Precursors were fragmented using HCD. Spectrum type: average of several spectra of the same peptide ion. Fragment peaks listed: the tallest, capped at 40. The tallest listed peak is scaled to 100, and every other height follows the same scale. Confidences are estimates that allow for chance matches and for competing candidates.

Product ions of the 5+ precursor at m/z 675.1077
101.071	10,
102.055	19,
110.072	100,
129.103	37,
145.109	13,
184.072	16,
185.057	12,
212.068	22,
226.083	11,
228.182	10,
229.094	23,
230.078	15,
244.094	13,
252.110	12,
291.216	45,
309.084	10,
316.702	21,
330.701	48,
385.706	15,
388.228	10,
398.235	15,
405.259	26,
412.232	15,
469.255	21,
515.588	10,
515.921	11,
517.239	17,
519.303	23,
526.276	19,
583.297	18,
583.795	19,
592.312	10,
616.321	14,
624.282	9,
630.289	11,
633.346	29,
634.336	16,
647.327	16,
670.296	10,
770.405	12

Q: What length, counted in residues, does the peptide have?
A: 24 residues long.

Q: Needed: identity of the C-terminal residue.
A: That is lysine (K).

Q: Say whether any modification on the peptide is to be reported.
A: Yes. The peptide carries the following: an iTRAQ 4-plex tag on the N-terminus, an iTRAQ 4-plex tag on K1 and an iTRAQ 4-plex tag on K24.

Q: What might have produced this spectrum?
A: (+144.10)-K(+144.10)NEYNNNQHNNNDENNNNEHNNNK(+144.10)
Certainty: 99%

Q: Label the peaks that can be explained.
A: 101.07 Q immonium, 102.06 E immonium, 110.07 H immonium, 145.11 cleaved tag, 226.08 int. NE-H2O, 229.09 int. NN, 230.08 int. ND, 244.09 int. NE, 252.11 int. HN, 291.22 y(1), 330.70 b(3)++, 385.71 y(5)++, 388.23 y(2)-NH3, 405.26 y(2), 412.23 b(4)++, 469.26 b(5)++, 515.59 b(10)+++, 515.92 b(10)+++ isotope, 519.30 y(3), 526.28 b(6)++, 583.30 b(7)++, 583.80 b(7)++ isotope, 616.32 y(4)-NH3, 633.35 y(4), 647.33 b(8)++, 770.41 y(5)